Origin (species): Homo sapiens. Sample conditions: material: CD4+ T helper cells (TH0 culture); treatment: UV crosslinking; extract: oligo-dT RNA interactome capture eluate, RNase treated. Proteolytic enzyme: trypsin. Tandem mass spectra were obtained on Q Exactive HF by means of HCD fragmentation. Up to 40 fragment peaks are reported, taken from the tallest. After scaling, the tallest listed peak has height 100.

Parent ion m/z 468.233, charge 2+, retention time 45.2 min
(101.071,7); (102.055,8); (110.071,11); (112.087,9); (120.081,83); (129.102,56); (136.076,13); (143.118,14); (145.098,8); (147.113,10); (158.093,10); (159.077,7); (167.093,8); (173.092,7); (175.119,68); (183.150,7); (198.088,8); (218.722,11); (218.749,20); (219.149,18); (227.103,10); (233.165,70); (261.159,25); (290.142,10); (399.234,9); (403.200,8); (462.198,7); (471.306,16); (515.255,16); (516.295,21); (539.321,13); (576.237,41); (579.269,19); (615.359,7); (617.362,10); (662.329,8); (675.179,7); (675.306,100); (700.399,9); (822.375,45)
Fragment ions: immonium R-NH3 (112.087), immonium F (120.081), y1-NH3 (158.093), y1 (175.119), a2 (233.165), b2 (261.159), y3 (462.198), y4 (576.237), y5 (675.306), y6 (822.375)
Ranking:
1) IFVND(cam)DR	65%
2) IFVNDD(cam)R	10%
Positional isomers that this scan does not fully resolve.